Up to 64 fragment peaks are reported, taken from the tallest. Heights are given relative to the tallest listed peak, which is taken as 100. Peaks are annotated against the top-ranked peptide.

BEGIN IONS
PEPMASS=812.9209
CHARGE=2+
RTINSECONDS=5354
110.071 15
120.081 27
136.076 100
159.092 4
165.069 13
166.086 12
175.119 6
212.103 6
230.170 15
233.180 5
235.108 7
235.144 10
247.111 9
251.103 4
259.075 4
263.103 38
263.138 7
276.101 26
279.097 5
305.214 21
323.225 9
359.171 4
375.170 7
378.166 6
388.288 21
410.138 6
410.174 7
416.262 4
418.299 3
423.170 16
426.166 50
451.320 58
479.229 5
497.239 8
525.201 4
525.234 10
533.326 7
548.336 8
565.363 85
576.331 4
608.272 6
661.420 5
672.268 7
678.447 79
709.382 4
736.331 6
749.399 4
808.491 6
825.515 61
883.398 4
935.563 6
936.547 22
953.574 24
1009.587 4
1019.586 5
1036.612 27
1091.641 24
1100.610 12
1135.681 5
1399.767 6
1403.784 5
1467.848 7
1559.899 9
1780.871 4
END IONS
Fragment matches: {"451.32": "y1+", "565.36": "y2+", "678.45": "y3+", "825.52": "y4+", "953.57": "y5+", "1100.61": "y6+", "263.10": "b2+", "426.17": "b3+", "525.23": "b4+", "672.27": "b5+", "548.34": "y2-NH3+", "661.42": "y3-NH3+", "808.49": "y4-NH3+", "936.55": "y5-NH3+", "1036.61": "y6-CH4SO+", "1135.68": "y7-CH4SO+", "608.27": "b5-CH4SO+", "736.33": "b6-CH4SO+", "883.40": "b7-CH4SO+", "235.11": "a2+", "497.24": "a4+", "235.14": "YV-CO internal", "247.11": "VM(+15.99) internal", "251.10": "DY-CO internal", "263.14": "YV internal", "276.10": "M(+15.99)Q internal", "279.10": "DY internal", "375.17": "VM(+15.99)Q internal", "378.17": "DYV internal", "410.17": "YVM(+15.99) internal", "423.17": "M(+15.99)QF internal", "525.20": "DYVM(+15.99) internal", "120.08": "imm. F", "136.08": "imm. Y", "305.21": "tag ion"}
Leading candidate: FDYVM(+15.99)QFLNK(+304.21) [secure]
Modifications: oxidation on M5 and a TMTpro tag on K10
Formula: C70[13C]7H114N14[15N]2O20S
Precursor mass error: -1.2 ppm
Bond coverage: 8 of 9
Order not fixed by the main ion series: F1-D2

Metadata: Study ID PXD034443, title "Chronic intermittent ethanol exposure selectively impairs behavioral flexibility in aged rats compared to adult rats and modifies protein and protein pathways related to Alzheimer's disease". Species: Rattus norvegicus. Conditions of this sample: material: hippocampus; time: young adult (8 weeks old at start); tmt mix: ethanol gavage and water gavage rats; fraction: 8. Proteins were proteolysed with trypsin. Recorded on Q Exactive HF.